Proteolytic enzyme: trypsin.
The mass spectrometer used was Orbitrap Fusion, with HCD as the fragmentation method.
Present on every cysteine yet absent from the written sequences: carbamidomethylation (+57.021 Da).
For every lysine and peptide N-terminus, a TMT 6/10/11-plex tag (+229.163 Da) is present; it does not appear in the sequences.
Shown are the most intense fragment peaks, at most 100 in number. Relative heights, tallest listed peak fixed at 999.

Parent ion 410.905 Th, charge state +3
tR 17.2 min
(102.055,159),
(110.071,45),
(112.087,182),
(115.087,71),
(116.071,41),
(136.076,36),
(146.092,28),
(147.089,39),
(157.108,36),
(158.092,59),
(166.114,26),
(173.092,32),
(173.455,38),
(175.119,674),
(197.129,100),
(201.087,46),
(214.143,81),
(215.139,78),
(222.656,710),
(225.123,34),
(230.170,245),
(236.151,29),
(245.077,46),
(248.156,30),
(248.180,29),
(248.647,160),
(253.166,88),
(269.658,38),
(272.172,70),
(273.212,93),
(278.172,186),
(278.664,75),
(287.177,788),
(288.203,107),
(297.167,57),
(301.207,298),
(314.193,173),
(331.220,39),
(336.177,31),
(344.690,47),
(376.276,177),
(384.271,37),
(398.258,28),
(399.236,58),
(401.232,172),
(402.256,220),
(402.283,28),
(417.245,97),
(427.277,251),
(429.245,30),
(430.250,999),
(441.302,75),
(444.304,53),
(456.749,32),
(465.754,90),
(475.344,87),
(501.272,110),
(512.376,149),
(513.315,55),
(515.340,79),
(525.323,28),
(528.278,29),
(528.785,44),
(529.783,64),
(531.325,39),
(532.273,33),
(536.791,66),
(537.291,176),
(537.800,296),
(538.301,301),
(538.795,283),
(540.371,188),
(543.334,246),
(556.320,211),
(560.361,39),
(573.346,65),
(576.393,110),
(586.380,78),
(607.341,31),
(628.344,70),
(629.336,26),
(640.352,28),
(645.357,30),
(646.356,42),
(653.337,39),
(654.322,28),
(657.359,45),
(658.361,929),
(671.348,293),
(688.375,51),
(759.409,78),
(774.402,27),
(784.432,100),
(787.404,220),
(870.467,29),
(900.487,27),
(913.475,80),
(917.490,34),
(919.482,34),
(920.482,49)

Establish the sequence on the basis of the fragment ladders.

The precursor at m/z 410.905, charge 3+, has a neutral mass of 1229.693 Da.

y series, read from the C-terminus, starting from water plus a proton (19.018):
y1 175.119: +156.101 = R
y2 331.220: +156.101 = R
y3 444.304: +113.084 = L/I
y4 573.346: +129.042 = E
y5 688.375: +115.029 = D
Subtract the last y ion from the whole peptide (MH+): 542.33 = an unresolved gap

b ions, from the N-terminus, starting at a proton (1.007):
b1 301.207: +300.200 = A with the terminal +229.16
b2 430.250: +129.043 = E
b3 543.334: +113.084 = L/I
b4 658.361: +115.027 = D
b5 787.404: +129.043 = E
b6 900.487: +113.083 = L/I
From: last b ion; to: whole peptide (MH+ - H2O); difference: 312.20 = a mass that would fit R + R

The assignment is AELDELRR, and calculation gives its mass as 1229.693 Da. Telling L from I takes more than these masses.

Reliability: 0.99
Explained peaks: y1 at 175.119; y2 at 331.220; y2++ at 166.114; y3 at 444.304; y3++ at 222.656; y4 at 573.346; y4++ at 287.177; y5 at 688.375; y5++ at 344.690; y6++ at 401.232; y7++ at 465.754; b1 at 301.207; b2 at 430.250; b3 at 543.334; b4 at 658.361; b5 at 787.404; b6 at 900.487; y1-H2O at 157.108; y1-NH3 at 158.092; y2-NH3 at 314.193; y3-NH3 at 427.277; y3-NH3++ at 214.143; y4-NH3 at 556.320; y4-H2O++ at 278.172; y4-NH3++ at 278.664; y5-NH3 at 671.348; y5-NH3++ at 336.177; y6-NH3 at 784.432; y7-NH3 at 913.475; y7-H2O++ at 456.749; b3-H2O at 525.323; b4-H2O at 640.352; a1 at 273.212; a2 at 402.256; a3 at 515.340; a5 at 759.409; internal DE at 245.077; internal ELR at 399.236; E immonium at 102.055; R-NH3 immonium at 112.087; whole tag at 230.170